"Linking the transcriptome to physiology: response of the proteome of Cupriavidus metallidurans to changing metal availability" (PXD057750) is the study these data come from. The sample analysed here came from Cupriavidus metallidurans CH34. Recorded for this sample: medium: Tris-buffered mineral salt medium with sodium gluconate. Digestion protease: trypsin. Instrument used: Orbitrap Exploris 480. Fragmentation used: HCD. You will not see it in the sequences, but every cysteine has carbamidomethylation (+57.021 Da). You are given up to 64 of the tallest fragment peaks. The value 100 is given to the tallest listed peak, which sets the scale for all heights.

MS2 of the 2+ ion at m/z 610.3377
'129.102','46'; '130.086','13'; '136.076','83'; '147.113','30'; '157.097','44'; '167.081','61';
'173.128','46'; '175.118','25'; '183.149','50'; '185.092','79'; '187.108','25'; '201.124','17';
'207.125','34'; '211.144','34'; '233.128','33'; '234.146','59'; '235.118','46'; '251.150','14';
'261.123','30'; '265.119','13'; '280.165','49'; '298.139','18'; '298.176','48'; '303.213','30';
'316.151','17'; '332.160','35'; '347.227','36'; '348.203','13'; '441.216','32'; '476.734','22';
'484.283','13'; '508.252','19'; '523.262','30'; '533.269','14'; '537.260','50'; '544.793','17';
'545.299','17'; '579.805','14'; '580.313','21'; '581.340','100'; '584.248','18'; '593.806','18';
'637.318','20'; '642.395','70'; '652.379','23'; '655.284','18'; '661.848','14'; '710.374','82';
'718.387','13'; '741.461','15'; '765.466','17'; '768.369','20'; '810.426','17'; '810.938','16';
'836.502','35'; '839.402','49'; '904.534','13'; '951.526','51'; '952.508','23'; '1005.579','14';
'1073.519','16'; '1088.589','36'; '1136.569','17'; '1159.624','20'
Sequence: DVTYVPVSALR (confidence 0.90)
Modified residues: none
Elemental formula: C55H90N14O17
Calculated mass: 1218.6608 Da
Mass error: +0.0 ppm
Explained intensity: 14%
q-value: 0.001
Organism: Cupriavidus metallidurans
Measured neutral mass: 1218.661 Da
Stretches of unproven order: D1-V2, P6-L10
Peak assignments: 136.08 imm(Y) | 175.12 y1+ | 187.11 a2+ | 298.14 b3-H2O+ | 316.15 b3+ | 642.40 y6+ | 741.46 y7+ | 904.53 y8+ | 1005.58 y9+